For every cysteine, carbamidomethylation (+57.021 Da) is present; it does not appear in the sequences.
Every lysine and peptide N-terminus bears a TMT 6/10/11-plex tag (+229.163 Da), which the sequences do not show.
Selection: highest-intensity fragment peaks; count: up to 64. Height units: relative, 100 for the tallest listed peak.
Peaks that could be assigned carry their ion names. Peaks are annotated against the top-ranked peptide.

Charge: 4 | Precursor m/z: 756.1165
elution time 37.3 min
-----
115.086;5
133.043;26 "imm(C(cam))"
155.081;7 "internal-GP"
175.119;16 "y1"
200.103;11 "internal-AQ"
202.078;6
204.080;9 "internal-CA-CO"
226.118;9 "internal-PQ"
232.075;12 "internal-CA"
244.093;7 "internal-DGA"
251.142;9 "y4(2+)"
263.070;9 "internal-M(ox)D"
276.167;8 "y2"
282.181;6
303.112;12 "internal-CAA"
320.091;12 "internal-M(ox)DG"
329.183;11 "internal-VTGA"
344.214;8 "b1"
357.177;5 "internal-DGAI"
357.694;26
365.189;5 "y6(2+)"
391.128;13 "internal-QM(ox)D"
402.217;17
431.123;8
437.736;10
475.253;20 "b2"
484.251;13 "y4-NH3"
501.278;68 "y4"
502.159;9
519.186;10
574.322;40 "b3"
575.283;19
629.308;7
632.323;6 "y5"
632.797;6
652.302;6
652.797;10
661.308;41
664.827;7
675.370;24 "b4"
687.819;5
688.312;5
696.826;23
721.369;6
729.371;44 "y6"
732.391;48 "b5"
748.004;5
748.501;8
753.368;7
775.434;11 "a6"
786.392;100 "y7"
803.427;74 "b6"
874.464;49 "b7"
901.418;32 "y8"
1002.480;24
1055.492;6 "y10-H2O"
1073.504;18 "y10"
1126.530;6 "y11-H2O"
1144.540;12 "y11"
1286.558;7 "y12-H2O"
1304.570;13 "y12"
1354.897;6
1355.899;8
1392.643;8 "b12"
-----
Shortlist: {"NMVTGAAQM(ox)DGAILVCAATDGPMPQTR": 0.99}
PTMs: oxidation on M9
Observed mass: 3020.437 Da

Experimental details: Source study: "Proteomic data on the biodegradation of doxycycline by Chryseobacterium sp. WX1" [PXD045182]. Material from Chryseobacterium sp. P567 was analysed. Sample conditions: strain: WX1; material: cells; time: 24 h; medium: doxycycline degradation medium. Proteins were cut into peptides with trypsin. Instrument and fragmentation method: Orbitrap Exploris 480, HCD.